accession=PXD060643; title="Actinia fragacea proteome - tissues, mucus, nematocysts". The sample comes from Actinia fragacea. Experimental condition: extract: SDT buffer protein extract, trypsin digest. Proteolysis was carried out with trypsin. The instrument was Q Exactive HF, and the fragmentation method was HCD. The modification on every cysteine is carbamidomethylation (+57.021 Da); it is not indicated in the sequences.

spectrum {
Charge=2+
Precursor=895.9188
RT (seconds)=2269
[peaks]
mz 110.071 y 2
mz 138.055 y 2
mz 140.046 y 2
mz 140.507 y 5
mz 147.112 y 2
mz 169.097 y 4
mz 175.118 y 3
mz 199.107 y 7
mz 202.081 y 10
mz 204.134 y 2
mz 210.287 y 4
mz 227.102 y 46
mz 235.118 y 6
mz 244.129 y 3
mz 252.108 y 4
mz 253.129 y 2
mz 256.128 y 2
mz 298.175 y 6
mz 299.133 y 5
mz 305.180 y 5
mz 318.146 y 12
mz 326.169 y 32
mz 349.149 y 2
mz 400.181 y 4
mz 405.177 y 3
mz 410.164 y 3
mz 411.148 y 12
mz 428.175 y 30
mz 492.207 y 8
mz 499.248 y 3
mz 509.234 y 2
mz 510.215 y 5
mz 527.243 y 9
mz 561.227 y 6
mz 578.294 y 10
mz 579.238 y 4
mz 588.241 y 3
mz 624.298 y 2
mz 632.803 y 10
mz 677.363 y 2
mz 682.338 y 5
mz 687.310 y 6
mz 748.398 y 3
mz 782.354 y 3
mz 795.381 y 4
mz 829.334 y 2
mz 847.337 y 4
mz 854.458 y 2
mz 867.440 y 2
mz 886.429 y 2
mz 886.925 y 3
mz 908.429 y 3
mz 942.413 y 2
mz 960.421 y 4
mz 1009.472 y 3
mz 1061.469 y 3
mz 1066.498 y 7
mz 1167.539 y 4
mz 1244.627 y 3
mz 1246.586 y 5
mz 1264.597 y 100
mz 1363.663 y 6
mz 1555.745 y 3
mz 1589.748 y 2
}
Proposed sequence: SNPEVPTGTCAVCITGK
Match confidence: near certain
Chemical formula: C73H123N21O27S2
Mass error: -6.0 ppm
Cleavages seen: 14 of 16
From protein: Adenosine kinase (LOC116298541, A0A6P8IBL1)
Precursor neutral mass: 1789.823 Da
Cleavage: one end was not made by the enzyme
Order taken from the database: S1-N2, C13-I14
Identified fragments: 147.112: y1, 204.134: y2, 305.180: y3, 578.294: y5, 677.363: y6, 748.398: y7, 908.429: y8, 1009.472: y9, 1066.498: y10, 1167.539: y11, 1264.597: y12, 632.803: y12++, 1363.663: y13, 682.338: y13++, 1589.748: y15, 795.381: y15++, 202.081: b2, 299.133: b3, 428.175: b4, 527.243: b5, 624.298: b6, 1246.586: y12-H2O, 410.164: b4-H2O, 411.148: b4-NH3, 509.234: b5-H2O, 510.215: b5-NH3, 400.181: a4, 499.248: a5, 199.107: int PT, 227.102: int PE, 256.128: int PTG, 298.175: int VPT, 326.169: int PEV, 588.241: int PTGTCA